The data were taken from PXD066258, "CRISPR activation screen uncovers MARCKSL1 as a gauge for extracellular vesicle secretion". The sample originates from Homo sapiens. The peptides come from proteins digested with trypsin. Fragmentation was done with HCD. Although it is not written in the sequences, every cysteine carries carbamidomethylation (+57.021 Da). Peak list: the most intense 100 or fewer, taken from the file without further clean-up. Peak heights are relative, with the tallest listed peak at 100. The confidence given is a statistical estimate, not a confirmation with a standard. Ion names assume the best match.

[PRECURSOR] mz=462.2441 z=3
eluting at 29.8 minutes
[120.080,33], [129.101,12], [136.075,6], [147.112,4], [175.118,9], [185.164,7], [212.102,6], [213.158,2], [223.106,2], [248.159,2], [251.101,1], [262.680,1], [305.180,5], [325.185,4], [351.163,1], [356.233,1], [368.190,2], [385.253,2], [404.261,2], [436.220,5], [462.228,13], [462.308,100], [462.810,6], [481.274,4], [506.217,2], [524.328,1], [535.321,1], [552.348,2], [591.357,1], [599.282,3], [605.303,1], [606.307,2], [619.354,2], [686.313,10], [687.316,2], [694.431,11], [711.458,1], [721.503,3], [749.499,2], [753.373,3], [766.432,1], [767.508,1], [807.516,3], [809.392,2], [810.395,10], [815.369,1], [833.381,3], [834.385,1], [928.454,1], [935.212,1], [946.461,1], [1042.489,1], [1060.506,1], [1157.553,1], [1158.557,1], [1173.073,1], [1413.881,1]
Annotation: imm(F) at 120.08, y(1)-H2O at 129.10, imm(Y) at 136.08, y(1) at 147.11, int PN at 212.10, int SY-CO at 223.11, y(2) at 248.16, int SY at 251.10, y(3) at 305.18, int PNI at 325.19, y(4) at 436.22, b(5)-NH3 at 535.32, b(5) at 552.35, y(5) at 599.28, y(6) at 686.31, y(6) 13C at 687.32, y(7)-H2O at 815.37, y(7) at 833.38, y(7) 13C at 834.39, y(8)-H2O at 928.45, y(8) at 946.46, y(9)-H2O at 1042.49, y(9) at 1060.51, y(10) at 1157.55, y(10) 13C at 1158.56
Candidate peptides: {"VKPNIFSYMGTK": "very high"}
Calculated monoisotopic mass: 1383.7221 Da
Precursor error: -8.4 ppm
Matched intensity: 35%
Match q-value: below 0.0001
Protein match: Pseudouridylate synthase 7 homolog (PUS7, Q96PZ0)
Residues whose order the peaks leave open: V1-K2